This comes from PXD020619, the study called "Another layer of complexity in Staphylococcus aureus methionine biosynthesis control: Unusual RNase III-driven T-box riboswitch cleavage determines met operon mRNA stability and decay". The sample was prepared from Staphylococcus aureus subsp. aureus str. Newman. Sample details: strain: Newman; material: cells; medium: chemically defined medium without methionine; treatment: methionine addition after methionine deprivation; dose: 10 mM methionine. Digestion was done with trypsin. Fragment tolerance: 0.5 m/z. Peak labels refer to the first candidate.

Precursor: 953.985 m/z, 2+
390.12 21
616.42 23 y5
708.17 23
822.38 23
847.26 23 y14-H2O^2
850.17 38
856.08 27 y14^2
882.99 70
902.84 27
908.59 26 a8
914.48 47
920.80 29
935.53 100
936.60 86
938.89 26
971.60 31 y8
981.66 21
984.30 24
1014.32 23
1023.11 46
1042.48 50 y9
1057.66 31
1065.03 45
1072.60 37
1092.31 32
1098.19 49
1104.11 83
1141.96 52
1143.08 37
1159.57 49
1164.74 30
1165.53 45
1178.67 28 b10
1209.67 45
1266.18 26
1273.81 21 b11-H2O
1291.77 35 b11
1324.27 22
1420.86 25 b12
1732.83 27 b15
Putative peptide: [Delta:H(2)C(2)]-AVNLYDYANQLEQALR (confidence 0.40)
Observed mass: 1905.955 Da